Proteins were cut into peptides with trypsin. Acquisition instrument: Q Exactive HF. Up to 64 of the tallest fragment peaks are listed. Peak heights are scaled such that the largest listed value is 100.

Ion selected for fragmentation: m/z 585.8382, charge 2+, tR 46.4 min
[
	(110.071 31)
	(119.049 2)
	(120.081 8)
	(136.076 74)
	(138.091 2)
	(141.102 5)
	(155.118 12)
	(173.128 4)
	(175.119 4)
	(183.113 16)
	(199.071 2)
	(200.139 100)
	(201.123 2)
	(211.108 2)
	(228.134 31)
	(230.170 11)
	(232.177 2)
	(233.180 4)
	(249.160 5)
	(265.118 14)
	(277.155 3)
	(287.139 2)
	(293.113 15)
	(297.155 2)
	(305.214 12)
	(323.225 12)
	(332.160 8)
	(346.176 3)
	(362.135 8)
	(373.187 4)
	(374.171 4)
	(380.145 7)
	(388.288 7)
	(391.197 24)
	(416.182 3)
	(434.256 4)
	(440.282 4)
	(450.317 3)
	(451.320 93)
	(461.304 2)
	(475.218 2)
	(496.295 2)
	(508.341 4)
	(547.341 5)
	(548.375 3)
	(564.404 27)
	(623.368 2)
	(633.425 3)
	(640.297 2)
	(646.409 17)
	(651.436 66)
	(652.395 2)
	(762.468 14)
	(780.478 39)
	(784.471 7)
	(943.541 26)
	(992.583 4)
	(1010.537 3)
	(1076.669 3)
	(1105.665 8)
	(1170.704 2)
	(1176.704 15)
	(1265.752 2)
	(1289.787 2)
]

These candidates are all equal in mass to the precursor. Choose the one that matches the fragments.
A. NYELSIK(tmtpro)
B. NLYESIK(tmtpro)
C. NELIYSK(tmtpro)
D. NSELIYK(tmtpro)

B; NLYESIK(tmtpro). Ion types: b and y; matched: 3 for A, 7 for B, 1 for C and 1 for D.

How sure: secure, 98%
Fragment assignments: a2 (200.14), y1 (451.32), immonium Y (136.08), y3 (651.44), y4 (780.48), b2 (228.13), y2 (564.40), y5 (943.54), b3 (391.20), internal SI-H2O (183.11), internal YE (293.11), internal YE-CO (265.12), y4-H2O (762.47), cleaved tag (305.21), internal YES-H2O (362.14), internal YES (380.15), internal LY-CO (249.16), b3-H2O (373.19), internal SI-CO (173.13), b3-NH3 (374.17), internal LY (277.16), y3-H2O (633.43), b2-NH3 (211.11), internal SI (201.12)